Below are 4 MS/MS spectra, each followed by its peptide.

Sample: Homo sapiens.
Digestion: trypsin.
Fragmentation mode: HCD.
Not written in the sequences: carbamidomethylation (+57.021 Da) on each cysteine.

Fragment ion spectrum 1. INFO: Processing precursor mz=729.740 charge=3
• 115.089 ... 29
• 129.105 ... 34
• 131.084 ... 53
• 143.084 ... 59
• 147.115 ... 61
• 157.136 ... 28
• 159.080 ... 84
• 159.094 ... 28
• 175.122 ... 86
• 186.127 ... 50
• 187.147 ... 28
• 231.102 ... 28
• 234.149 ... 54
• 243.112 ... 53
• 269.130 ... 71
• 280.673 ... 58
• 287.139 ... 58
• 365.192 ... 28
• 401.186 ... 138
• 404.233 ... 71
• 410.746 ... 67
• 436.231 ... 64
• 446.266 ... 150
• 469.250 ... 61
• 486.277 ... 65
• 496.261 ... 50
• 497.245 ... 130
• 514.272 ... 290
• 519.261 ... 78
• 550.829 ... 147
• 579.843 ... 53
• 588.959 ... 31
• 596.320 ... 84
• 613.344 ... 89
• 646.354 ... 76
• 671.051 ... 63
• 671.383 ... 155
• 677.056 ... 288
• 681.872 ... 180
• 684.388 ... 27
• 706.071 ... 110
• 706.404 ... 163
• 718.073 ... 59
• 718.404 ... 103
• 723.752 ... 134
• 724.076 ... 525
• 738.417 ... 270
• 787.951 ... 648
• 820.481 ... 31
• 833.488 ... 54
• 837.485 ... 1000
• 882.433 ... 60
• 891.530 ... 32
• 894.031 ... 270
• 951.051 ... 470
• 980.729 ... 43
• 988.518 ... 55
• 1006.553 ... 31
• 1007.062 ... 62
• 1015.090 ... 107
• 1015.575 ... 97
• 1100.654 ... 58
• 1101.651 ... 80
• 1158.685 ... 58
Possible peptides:
  ASQNLVVLAREDAGAEKIFR (good)
PTMs: none
Chemical formula: C95H159N29O30
Bonds covered: 13 of 19
From protein: Protein unc-45 homolog A (UNC45A, Q9H3U1)
Species: Homo sapiens
Neutral mass: 2186.198 Da
Order taken from the database: R10-E11, G14-F19
Annotated peaks:
  175.122 y1+
  820.481 y7+
  410.746 y7++
  446.266 y8++
  1006.553 y9+
  646.354 y11++
  681.872 y12++
  738.417 y13++
  787.951 y14++
  837.485 y15++
  894.031 y16++
  951.051 y17++
  1015.090 y18++
  677.056 y18+++
  706.071 y19+++
  159.080 b2+
  287.139 b3+
  401.186 b4+
  514.272 b5+
  613.344 b6+
  1007.062 b19++
  269.130 b3-H2O+
  496.261 b5-H2O+
  497.245 b5-NH3+
  596.320 b6-NH3+
  131.084 a2+
  486.277 a5+
  724.076 p-NH3+++
  243.112 QN internal
  706.404 y19+++ iso1

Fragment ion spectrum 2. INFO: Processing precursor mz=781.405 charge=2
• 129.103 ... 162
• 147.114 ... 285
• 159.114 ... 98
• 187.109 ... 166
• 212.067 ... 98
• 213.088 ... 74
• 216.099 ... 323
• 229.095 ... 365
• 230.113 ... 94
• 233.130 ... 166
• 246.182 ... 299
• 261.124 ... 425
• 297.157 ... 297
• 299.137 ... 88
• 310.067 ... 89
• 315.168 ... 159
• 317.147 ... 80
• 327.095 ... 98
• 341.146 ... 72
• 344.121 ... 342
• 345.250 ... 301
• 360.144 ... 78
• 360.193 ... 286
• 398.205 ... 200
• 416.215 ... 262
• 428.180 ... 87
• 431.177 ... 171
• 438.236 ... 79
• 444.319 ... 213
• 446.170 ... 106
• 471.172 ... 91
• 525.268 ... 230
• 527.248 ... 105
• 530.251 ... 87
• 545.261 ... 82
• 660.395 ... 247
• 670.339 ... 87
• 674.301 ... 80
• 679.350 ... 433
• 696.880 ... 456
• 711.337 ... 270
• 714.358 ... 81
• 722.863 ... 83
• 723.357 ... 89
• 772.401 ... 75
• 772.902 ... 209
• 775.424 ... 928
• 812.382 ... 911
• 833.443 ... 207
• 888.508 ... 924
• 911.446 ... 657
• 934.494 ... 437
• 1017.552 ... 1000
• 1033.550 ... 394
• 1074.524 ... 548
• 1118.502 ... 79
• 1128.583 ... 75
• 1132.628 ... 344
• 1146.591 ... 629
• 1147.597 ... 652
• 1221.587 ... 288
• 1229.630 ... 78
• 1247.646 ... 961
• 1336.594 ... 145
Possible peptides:
  VSQTEEIDTDVVVK (firm)
PTMs: none
Chemical formula: C66H112N16O27
Bonds covered: 11 of 13
From protein: Vacuolar protein sorting-associated protein 54 (VPS54, Q9P1Q0)
Species: Homo sapiens
Neutral mass: 1560.795 Da
Order taken from the database: V1-S2, T9-D10
Annotated peaks:
  147.114 y1+
  246.182 y2+
  345.250 y3+
  444.319 y4+
  660.395 y6+
  775.424 y7+
  888.508 y8+
  1017.552 y9+
  1146.591 y10+
  1247.646 y11+
  187.109 b2+
  315.168 b3+
  416.215 b4+
  545.261 b5+
  674.301 b6+
  1118.502 b10+
  129.103 y1-H2O+
  1128.583 y10-H2O+
  1229.630 y11-H2O+
  679.350 y12-H2O++
  722.863 y13-H2O++
  723.357 y13-NH3++
  297.157 b3-H2O+
  398.205 b4-H2O+
  527.248 b5-H2O+
  159.114 a2+
  772.401 p-H2O++
  772.902 p-NH3++
  216.099 SQ internal
  230.113 QT internal
  299.137 SQT-H2O internal
  317.147 SQT internal
  360.144 TEE internal
  431.177 DTDV internal
  1147.597 y10+ iso1

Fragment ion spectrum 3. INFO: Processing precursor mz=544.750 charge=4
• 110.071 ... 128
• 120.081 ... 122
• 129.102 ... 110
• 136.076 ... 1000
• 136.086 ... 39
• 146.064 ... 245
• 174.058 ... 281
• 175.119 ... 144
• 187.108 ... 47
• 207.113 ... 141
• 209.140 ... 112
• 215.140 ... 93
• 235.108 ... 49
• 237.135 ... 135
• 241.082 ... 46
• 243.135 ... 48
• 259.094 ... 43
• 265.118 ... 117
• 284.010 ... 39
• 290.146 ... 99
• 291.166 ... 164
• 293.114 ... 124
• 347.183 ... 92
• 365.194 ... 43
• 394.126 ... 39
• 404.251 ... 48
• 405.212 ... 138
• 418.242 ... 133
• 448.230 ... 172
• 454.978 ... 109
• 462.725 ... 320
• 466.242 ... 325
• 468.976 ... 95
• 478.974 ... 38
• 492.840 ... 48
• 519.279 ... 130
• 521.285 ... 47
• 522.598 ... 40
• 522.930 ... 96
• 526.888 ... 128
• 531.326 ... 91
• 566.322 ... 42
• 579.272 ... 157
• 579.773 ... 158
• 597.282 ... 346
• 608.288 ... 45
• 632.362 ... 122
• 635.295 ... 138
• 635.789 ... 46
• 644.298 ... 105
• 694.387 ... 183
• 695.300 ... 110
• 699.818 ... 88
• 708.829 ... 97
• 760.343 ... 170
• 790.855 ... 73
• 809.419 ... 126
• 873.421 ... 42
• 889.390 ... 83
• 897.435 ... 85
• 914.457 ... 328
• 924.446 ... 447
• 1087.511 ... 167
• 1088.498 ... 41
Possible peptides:
  HVQTMYEEAYN[+0.9840]DYLKDR (firm)
PTMs: deamidation on N11
Chemical formula: C95H138N24O33S
Bonds covered: 15 of 16
From protein: Tetraspanin-2 (TSPAN2, O60636)
Species: Homo sapiens
Neutral mass: 2174.971 Da
Order taken from the database: H1-V2
Annotated peaks:
  175.119 y1+
  290.146 y2+
  418.242 y3+
  531.326 y4+
  694.387 y5+
  809.419 y6+
  405.212 y6++
  924.446 y7+
  462.725 y7++
  1087.511 y8+
  579.773 y9++
  644.298 y10++
  237.135 b2+
  365.194 b3+
  466.242 b4+
  597.282 b5+
  760.343 b6+
  889.390 b7+
  635.295 y10-H2O++
  635.789 y10-NH3++
  699.818 y11-H2O++
  347.183 b3-H2O+
  448.230 b4-H2O+
  579.272 b5-H2O+
  209.140 a2+
  207.113 AY-CO internal
  235.108 AY internal
  241.082 EE-H2O internal
  259.094 EE internal
  265.118 YE-CO internal
  293.114 YE internal
  394.126 YN[+0.9840]D internal
  110.071 imm(H)
  136.076 imm(Y)

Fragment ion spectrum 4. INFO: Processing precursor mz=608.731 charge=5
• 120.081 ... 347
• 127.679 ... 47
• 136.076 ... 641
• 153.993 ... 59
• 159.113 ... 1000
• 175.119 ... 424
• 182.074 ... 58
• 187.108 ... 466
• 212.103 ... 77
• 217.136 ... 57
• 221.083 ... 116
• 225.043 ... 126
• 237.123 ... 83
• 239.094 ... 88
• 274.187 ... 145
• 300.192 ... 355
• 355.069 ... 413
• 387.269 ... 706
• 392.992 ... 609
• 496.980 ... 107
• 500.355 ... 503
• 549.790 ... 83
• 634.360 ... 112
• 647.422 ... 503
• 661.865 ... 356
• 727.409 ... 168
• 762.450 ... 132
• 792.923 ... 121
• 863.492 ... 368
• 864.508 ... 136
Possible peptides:
  SVIAPLAEHHVSVLMLSTYQTDFILVR (good)
PTMs: none
Chemical formula: C139H223N35O39S
Bonds covered: 11 of 26
From protein: Cytosolic arginine sensor for mTORC1 subunit 1 (CASTOR1, Q8WTX7)
Species: Homo sapiens
Neutral mass: 3038.619 Da
Order taken from the database: S1-V2, A4-L14, L16-Q20
Annotated peaks:
  175.119 y1+
  274.187 y2+
  387.269 y3+
  500.355 y4+
  647.422 y5+
  762.450 y6+
  863.492 y7+
  187.108 b2+
  300.192 b3+
  727.409 b14++
  792.923 b15++
  661.865 b13-H2O++
  159.113 a2+
  120.081 imm(F)
  136.076 imm(Y)